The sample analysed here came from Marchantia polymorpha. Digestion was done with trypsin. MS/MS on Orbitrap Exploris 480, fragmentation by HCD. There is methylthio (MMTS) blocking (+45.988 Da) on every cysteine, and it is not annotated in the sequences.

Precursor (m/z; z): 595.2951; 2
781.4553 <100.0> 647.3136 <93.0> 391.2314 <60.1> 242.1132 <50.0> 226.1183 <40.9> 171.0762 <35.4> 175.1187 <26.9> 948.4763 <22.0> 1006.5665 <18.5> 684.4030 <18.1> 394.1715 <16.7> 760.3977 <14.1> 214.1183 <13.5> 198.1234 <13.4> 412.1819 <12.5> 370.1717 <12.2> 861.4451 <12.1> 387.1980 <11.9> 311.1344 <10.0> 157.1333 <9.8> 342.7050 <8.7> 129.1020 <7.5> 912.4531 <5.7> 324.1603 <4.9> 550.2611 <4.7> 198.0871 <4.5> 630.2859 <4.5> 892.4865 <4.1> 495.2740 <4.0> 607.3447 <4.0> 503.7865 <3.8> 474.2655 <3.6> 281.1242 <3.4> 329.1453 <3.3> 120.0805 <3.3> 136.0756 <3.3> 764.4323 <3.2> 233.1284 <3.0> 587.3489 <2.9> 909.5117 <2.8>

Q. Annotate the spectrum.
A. 175.1187 y1 +R, 387.1980 y3 +PD, 550.2611 y4 +Y, 647.3136 y5 +P, 324.1603 y5²⁺, 760.3977 y6 +L, 861.4451 y7 +T, 948.4763 y8 +S, 171.0762 b2 +[+42.0106]-AG, 242.1132 b3 +A, 329.1453 b4 +S, 370.1717 y3-NH3, 630.2859 y5-NH3, 311.1344 b4-H2O, 412.1819 b5-H2O, 214.1183 a3, 136.0756 imm(Y)

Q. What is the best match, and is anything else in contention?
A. [+42.0106]-AGASTLPYPDR
P(correct): 99%
Looks chimeric with: AIPQPPIALDR, 2+, precursor 595.85. Ions: 474.2655 y4, 587.3489 y5, 684.4030 y6, 781.4553 y7, 909.5117 y8, 1006.5665 y9